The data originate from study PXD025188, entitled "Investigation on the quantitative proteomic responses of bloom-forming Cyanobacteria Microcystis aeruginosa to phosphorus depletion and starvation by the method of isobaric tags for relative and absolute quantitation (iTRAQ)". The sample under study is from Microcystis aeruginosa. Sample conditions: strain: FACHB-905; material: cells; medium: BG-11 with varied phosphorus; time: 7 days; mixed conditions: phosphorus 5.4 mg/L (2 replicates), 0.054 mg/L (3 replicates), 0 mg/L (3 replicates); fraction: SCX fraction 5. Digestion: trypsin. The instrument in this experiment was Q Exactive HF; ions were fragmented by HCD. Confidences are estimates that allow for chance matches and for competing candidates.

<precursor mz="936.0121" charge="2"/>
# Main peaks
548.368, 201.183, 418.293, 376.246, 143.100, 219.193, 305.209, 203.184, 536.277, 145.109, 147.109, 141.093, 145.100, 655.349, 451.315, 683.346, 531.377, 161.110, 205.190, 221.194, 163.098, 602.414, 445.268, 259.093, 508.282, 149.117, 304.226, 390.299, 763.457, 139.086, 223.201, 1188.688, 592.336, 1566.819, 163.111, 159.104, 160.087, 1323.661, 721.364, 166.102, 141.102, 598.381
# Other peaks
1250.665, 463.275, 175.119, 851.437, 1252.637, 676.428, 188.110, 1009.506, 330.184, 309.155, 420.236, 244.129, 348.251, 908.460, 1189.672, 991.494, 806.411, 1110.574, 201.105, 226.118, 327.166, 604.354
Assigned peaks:
PAG internal 226.118
VSG internal 244.129
whole tag 305.209
PAGT internal 327.166
a1 348.251
b1 376.246
y1 451.315
a2 508.282
b2 536.277
y2 548.368
a3 655.349
y4 676.428
b3 683.346
y5 763.457
b5 851.437
b6 908.460
b7-H2O 991.494
b7 1009.506
y10 1188.688
b10 1252.637
b11 1323.661
Matches:
1. (+304.21)-AC(+57.02)FPAGTVSGAPK(+304.21): 99%
Molecular formula: C69[13C]14H135N21[15N]2O23S
Theoretical neutral mass: 1870.0232 Da
Mass error: -7.3 ppm
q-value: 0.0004
Source protein: Anthranilate synthase component 1 (trpE, B0JGZ9)
Protein's organism: Microcystis aeruginosa
Order not shown by the fragments: P4-A5